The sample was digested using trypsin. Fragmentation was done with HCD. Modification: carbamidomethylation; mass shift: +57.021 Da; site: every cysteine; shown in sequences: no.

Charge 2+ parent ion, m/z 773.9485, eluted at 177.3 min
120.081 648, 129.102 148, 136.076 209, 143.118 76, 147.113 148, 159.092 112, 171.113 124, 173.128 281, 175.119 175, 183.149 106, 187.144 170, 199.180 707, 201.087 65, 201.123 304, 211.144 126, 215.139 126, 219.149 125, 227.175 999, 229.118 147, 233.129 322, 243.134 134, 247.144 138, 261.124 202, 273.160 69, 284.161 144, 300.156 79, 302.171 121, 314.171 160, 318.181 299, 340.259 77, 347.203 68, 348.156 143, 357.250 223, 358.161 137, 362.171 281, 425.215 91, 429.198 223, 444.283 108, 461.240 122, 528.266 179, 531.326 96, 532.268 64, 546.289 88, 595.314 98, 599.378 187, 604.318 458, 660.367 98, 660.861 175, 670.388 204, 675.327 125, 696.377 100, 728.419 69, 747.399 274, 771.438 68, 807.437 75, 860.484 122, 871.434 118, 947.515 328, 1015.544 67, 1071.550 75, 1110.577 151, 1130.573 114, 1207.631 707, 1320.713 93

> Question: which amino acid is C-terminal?
That is arginine (R).

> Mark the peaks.
y1 +R (175.119); y3 +TA (347.203); y5 +AI (531.326); y6 +E (660.367); y7 +S (747.399); y8 +L (860.484); y9 +S (947.515); y10 +Y (1110.577); y11 +P (1207.631); y11^2 (604.318); y12 +L (1320.713); y12^2 (660.861); b2 +LI (227.175); b3 +L (340.259); y11-H2O^2 (595.314); a2 (199.180); internal SL-CO (173.128); internal LP-CO (183.149); internal IT-CO (187.144); internal EA (201.087); internal SL (201.123); internal LP (211.144); internal IT (215.139); internal PY-CO (233.129); internal PY (261.124); internal EAI (314.171); internal PYS (348.156); internal LPYS (461.240); imm. Y (136.076)

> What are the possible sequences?
LILPYSLSEAITAR
Confidence in the match: 99%

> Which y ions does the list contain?
y1, y3, y5, y6, y7, y8, y9, y10, y11 and y12.